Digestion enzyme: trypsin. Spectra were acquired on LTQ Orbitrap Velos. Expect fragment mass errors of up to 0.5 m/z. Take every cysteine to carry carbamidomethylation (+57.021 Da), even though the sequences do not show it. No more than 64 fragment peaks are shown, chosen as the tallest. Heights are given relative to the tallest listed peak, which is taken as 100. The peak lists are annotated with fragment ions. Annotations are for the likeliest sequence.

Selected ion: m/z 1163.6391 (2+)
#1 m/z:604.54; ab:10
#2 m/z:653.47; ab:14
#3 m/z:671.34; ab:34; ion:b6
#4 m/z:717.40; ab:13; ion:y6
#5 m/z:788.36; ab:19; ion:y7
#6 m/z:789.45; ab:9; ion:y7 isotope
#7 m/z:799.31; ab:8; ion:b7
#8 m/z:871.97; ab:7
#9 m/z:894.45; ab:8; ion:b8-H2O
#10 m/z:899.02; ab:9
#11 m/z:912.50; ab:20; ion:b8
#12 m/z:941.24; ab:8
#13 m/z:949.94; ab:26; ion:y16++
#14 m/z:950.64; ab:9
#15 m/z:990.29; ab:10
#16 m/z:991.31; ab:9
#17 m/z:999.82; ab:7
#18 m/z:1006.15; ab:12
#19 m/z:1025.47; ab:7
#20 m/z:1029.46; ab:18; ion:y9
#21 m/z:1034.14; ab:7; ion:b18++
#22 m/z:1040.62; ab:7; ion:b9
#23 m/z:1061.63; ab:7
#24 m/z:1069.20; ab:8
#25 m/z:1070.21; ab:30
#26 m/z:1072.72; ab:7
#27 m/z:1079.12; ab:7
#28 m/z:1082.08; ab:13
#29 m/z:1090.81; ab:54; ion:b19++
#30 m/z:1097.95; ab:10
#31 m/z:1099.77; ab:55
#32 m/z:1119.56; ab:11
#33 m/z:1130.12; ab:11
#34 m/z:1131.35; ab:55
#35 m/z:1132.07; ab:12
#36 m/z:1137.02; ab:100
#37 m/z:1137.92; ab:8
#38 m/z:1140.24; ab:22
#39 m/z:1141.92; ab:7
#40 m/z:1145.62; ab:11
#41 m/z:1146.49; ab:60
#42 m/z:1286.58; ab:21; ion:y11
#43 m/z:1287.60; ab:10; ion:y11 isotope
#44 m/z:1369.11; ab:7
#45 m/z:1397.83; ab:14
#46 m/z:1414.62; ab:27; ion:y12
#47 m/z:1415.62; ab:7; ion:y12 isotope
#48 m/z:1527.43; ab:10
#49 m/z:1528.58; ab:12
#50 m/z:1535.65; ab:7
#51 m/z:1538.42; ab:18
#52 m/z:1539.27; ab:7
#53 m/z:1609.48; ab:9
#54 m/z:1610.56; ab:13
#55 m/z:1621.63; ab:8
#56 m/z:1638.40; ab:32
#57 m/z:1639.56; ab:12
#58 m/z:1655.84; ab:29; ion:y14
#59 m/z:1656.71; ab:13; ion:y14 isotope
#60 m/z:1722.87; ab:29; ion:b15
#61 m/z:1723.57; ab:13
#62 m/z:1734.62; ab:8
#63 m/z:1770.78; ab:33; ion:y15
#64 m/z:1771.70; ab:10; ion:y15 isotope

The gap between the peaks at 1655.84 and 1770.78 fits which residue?
Measured gap 114.94 versus residue mass 115.03: a match to aspartate (D).

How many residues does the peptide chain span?
Number of residues: 20.

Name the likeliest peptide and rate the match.
VAQEKDQLQEQLQALKESLK [99%]